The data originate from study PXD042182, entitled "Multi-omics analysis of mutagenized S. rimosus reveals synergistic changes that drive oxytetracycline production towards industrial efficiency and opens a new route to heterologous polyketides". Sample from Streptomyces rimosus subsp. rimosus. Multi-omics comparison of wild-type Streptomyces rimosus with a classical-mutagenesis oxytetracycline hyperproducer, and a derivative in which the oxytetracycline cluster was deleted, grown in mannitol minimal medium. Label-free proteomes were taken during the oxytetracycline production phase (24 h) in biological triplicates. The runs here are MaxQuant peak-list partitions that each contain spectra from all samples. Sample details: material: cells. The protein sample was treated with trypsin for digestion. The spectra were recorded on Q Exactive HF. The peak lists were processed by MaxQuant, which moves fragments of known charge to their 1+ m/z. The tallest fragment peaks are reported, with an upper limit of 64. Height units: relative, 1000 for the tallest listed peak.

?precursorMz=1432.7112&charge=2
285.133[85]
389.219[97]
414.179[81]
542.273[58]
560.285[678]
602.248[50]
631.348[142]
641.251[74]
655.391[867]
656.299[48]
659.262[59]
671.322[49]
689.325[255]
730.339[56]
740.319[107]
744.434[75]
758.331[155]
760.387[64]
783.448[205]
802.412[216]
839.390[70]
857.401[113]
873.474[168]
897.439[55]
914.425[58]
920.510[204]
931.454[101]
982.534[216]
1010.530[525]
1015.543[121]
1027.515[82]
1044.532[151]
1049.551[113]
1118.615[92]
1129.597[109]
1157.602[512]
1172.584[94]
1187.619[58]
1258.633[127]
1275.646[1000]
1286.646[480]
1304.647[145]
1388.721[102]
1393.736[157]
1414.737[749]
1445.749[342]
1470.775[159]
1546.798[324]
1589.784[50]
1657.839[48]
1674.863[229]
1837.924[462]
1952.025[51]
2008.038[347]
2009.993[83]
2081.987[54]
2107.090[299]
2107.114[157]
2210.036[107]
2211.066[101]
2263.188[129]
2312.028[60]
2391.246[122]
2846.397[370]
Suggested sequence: TGEADQGVVGLYQTGLPEEHQPGLNVR
Chance of being right: 99%
PTMs: none; Calculated mass: 2863.4100 Da; Precursor error: -0.8 ppm; Bond coverage: 16 of 26; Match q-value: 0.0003; From protein: Major membrane protein I (mmpI1, A0ABY3YTM6); Species: Streptomyces rimosus
Peak labels:
mz,ion
602.25,b6+
641.25,b7-H2O+
655.39,y6+
659.26,b7+
730.34,a8+
740.32,b8-H2O+
758.33,b8+
783.45,y7+
839.39,b9-H2O+
857.40,b9+
914.43,b10+
920.51,y8+
1027.52,b11+
1049.55,y9+
1187.62,y22-NH3++
1258.63,y11-NH3+
1275.65,y11+
1388.72,y12+
1445.75,y13+
1546.80,y14+
1589.78,b16+
1657.84,y15-NH3+
1674.86,y15+
1837.92,y16+
2008.04,y18+
2081.99,b20+
2107.09,y19+
2210.04,b21+
2263.19,y21+
2391.25,y22+